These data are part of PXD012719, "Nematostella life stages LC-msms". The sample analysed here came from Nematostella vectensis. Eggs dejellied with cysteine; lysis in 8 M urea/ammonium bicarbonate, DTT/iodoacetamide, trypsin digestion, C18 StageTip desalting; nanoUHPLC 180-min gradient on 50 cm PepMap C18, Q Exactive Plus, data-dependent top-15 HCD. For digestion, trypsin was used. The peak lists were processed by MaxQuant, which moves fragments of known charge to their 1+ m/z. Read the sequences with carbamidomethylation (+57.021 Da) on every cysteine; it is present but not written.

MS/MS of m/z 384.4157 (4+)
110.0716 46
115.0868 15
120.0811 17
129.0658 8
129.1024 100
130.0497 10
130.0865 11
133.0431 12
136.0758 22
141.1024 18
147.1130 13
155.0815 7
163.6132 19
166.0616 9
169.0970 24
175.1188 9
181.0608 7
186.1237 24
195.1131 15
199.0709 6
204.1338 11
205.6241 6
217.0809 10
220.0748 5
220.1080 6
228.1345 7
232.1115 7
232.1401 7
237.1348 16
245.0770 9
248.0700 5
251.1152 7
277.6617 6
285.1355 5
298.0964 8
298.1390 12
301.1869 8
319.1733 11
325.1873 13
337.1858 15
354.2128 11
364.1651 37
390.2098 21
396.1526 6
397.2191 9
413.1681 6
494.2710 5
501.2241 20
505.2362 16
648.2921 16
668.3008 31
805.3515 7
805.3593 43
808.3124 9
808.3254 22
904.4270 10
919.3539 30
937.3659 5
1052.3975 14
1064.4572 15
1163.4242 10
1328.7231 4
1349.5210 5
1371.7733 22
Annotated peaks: y1 = 147.1130 | y2 = 204.1338 | y3 = 364.1651 | y4 = 501.2241 | y4^2 = 251.1152 | y5 = 648.2921 | y6 = 808.3254 | y7 = 937.3659 | y8 = 1052.3975 | y11 = 1349.5210 | b2 = 186.1237 | b4 = 354.2128 | y1-H2O = 129.1024 | y1-NH3 = 130.0865 | y6-NH3^2 = 396.1526 | y7-H2O = 919.3539 | y9-H2O = 1163.4242 | b2-NH3 = 169.0970 | b4-NH3 = 337.1858 | int PAE = 298.1390 | int PAED = 413.1681 | immonium H = 110.0716 | immonium F = 120.0811 | immonium C(cam) = 133.0431
Candidates, best first: {"GKPAEDECFHCGK": "99%"}
Elemental formula: C63H95N19O22S2; Monoisotopic mass: 1533.6340 Da; Precursor mass error: -0.2 ppm; Explained intensity: 50%; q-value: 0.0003